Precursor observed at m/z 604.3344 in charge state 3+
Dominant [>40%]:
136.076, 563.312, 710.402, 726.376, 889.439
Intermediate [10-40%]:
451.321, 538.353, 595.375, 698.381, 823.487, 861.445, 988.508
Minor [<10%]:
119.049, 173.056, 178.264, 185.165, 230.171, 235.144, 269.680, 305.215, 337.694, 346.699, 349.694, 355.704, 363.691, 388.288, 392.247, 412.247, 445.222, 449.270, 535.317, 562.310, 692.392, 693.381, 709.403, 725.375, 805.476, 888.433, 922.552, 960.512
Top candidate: [TMTpro]-SGNYYVLN[Deamidated]GSK[TMTpro], confident
Modified residues: a TMTpro tag on the N-terminus, deamidation on N8 and a TMTpro tag on K11; Precursor error: +3.1 ppm; Explained intensity: 92%; Bonds covered: 10 of 10; Source protein: Short/branched chain specific acyl-CoA dehydrogenase, mitochondrial (Acadsb, Q9DBL1); Species: Mus musculus; Stretches of unproven order: none
Ions assigned:
- 136.08: immonium Y
- 173.06: int. N[Deamidated]G
- 269.68: y2^2+
- 305.22: tag ion
- 346.70: y4-H2O^2+
- 355.70: y4^2+
- 392.25: b1
- 412.25: y5^2+
- 449.27: b2
- 451.32: y1
- 535.32: a3
- 538.35: y2
- 563.31: b3
- 595.38: y3
- 692.39: y4-H2O
- 693.38: y4-NH3
- 698.38: a4
- 710.40: y4
- 726.38: b4
- 805.48: y5-H2O
- 823.49: y5
- 861.45: a5
- 889.44: b5
- 922.55: y6
- 960.51: a6
- 988.51: b6

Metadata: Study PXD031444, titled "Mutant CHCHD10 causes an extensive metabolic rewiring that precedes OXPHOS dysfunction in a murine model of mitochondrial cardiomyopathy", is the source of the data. Organism(s): Mus musculus. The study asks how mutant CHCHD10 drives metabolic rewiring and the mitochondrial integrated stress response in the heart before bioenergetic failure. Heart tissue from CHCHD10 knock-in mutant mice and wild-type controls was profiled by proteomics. Sample details: material: heart. The enzyme used for digestion was trypsin. The fragmentation method was HCD, and the measurements were made on Orbitrap Fusion Lumos.